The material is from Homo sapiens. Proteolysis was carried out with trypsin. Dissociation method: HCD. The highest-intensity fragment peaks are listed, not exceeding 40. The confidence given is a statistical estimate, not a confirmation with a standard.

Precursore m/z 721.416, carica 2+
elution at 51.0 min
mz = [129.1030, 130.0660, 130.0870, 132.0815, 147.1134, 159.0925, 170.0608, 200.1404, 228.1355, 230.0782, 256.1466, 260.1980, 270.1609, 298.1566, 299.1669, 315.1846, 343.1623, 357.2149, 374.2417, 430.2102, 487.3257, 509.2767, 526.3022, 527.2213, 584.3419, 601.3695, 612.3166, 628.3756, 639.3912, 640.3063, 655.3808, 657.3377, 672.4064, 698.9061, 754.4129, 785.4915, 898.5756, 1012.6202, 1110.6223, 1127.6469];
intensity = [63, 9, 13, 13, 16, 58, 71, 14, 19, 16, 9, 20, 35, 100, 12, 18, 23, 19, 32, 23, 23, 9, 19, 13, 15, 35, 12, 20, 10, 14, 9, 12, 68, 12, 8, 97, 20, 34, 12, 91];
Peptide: WKDNILANLNLK
Match probability: 99%
Also possible: none in contention
Chemical formula: C66H108N18O18
Monoisotopic mass: 1440.8089 Da
Explained intensity: 79%
Source protein: Leucine-rich repeat-containing protein 36 (LRRC36, Q1X8D7)
Location: 477-488
Species: Homo sapiens
Ions assigned:
298.1566 → b2-NH3+
785.4915 → y7+
1127.6469 → y10+
672.4064 → y6+
129.1030 → y1-H2O+
159.0925 → W immonium
601.3695 → y5+
1012.6202 → y9+
374.2417 → y3+
430.2102 → b3+
343.1623 → int DNI
487.3257 → y4+
898.5756 → y8+
260.1980 → y2+
628.3756 → y11++
228.1355 → int NI
357.2149 → y3-NH3+
315.1846 → b2+
147.1134 → y1+
230.0782 → int DN
584.3419 → y5-NH3+
640.3063 → b5-NH3+
200.1404 → int NI-CO
130.0870 → y1-NH3+
657.3377 → b5+
1110.6223 → y10-NH3+
655.3808 → y6-NH3+